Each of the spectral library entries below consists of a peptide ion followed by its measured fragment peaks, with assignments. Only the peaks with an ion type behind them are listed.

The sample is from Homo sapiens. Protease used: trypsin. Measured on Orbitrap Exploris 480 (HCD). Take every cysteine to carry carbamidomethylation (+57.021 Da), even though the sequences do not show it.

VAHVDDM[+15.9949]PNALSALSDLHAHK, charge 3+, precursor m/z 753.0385
110.072 (11)(imm. H) 143.118 (87)(a2) 157.134 (7)(int. AL-CO) 159.077 (9)(int. SA) 171.113 (60)(b2)
184.108 (10)(int. PN-CO) 185.129 (6)(int. AL) 209.103 (7)(int. AH) 212.103 (30)(int. PN) 266.162 (6)(y2-H2O)
283.141 (21)(int. PNA) 284.171 (12)(y2) 355.209 (9)(y3) 492.268 (15)(y4) 539.785 (12)(y10++)
596.334 (8)(y11++) 605.350 (16)(y5) 720.378 (16)(y6) 737.397 (13)(y14++) 807.412 (51)(y7)
920.498 (35)(y8) 991.535 (36)(y9) 1060.555 (10)(y10-H2O) 1078.565 (100)(y10) 1191.650 (33)(y11)
1262.692 (13)(y12) 1376.721 (6)(y13) 1473.785 (7)(y14)
Estimated confidence: very likely

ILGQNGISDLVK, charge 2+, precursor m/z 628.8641
129.102 (6)(y1-H2O) 130.087 (7)(y1-NH3) 147.113 (16)(y1) 186.087 (11)(int. GQ) 199.180 (89)(a2)
227.175 (25)(b2) 246.181 (6)(y2) 299.170 (5)(int. LGQ) 359.264 (6)(y3) 561.324 (26)(y5)
572.323 (6)(y11++) 674.410 (6)(y6) 731.432 (23)(y7) 783.427 (18)(b8) 845.475 (42)(y8)
956.512 (7)(y9-NH3) 973.532 (5)(y9) 1013.522 (10)(y10-NH3) 1030.553 (100)(y10) 1143.632 (12)(y11)
Estimated confidence: near certain

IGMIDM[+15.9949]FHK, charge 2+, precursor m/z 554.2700
110.072 (10)(imm. H) 120.081 (6)(imm. F) 129.103 (7)(y1-H2O) 130.087 (14)(y1-NH3) 143.118 (15)(a2)
147.113 (27)(y1) 161.075 (12)(int. GM-CO) 171.113 (40)(b2) 189.069 (8)(int. GM) 217.138 (23)(int. MI-CO)
245.133 (5)(int. MI) 266.162 (10)(y2-H2O) 284.172 (30)(y2) 285.136 (5)(int. FH) 302.154 (24)(b3)
403.695 (18)(y6++) 431.243 (13)(y3) 465.728 (8)(y8-CH4SO++) 469.217 (19)(y7++) 497.727 (33)(y8++)
514.278 (14)(y4-CH4SO) 547.197 (4)(int. DM[+15.9949]FH) 578.276 (24)(y4) 629.305 (32)(y5-CH4SO) 675.292 (9)(y5-H2O)
676.281 (6)(y5-NH3) 693.302 (79)(y5) 742.392 (30)(y6-CH4SO) 788.376 (6)(y6-H2O) 806.388 (71)(y6)
873.433 (19)(y7-CH4SO) 930.450 (62)(y8-CH4SO) 937.431 (24)(y7) 976.447 (11)(y8-H2O) 994.450 (100)(y8)
Estimated confidence: near certain